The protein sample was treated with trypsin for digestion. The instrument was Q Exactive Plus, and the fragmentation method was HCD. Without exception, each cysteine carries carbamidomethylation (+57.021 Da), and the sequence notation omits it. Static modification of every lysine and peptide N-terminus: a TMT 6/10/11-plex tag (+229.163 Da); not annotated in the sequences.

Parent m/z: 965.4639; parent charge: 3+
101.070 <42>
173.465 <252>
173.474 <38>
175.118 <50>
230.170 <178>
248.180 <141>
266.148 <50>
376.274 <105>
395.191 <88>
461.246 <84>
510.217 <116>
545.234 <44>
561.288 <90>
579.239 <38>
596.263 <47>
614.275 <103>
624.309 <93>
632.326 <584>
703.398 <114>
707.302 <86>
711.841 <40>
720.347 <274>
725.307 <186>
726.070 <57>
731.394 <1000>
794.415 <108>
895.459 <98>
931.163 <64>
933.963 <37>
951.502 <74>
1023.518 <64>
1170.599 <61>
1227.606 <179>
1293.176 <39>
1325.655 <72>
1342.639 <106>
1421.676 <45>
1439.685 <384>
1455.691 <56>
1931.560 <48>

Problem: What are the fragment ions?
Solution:
- 175.118: y1+
- 461.246: y4+
- 624.309: y5+
- 794.415: y7+
- 895.459: y8+
- 1023.518: y9+
- 1170.599: y10+
- 1227.606: y11+
- 1342.639: y12+
- 1439.685: y13+
- 720.347: y13++
- 561.288: b3+
- 632.326: b4+
- 731.394: b5+
- 1455.691: b12+
- 1421.676: y13-H2O+
- 711.841: y13-NH3++
- 703.398: a5+
- 266.148: internal-PPA
- 395.191: internal-PPAE
- 510.217: internal-PPAED
- 545.234: internal-PN[Deamidated]GFQ
- 101.070: imm. Q
- 230.170: whole tag

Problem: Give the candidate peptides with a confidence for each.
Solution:
#1 AMEAVPPAEDSQPN[Deamidated]GFQTGLYGTQR (confidence 0.99)

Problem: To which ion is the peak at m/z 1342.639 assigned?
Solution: Ion y12+ is the peak at m/z 1342.639: the last 12 residues (NGFQTGLYGTQR), charge 1+.

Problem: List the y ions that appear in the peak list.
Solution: y1, y4, y5, y7, y8, y9, y10, y11, y12 and y13.